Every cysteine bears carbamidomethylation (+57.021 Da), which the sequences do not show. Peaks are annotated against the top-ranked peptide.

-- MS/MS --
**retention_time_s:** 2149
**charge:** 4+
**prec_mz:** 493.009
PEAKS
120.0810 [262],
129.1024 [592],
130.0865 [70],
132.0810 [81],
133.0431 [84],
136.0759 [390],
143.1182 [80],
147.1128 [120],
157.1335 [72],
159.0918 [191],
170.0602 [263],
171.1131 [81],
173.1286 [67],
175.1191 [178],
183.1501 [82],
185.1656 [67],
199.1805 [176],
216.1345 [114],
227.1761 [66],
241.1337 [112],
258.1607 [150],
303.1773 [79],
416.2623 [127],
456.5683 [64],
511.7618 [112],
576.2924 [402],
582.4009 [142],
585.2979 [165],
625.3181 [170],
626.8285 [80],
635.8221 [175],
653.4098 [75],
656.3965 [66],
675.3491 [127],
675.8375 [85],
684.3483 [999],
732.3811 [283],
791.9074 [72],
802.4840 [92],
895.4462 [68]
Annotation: 175.1191 -> y1, 511.7618 -> y8++, 585.2979 -> y9++, 635.8221 -> y10++, 684.3483 -> y11++, 456.5683 -> y11+++, 791.9074 -> y13++, 576.2924 -> y9-H2O++, 675.3491 -> y11-H2O++, 675.8375 -> y11-NH3++, 258.1607 -> a2, 216.1345 -> internal SK, 120.0810 -> F immonium, 133.0431 -> C(cam) immonium, 159.0918 -> W immonium
Ranking:
1) WVTSKPTFSSCFLPRR (strong, 90%)
Formula: C90H137N25O23S | Residues the ladder does not order: W1-T3, S4-K5, S9-R15

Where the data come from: Sample conditions: run type: standard. Fragmentation was carried out by HCD. Material: synthetic peptides.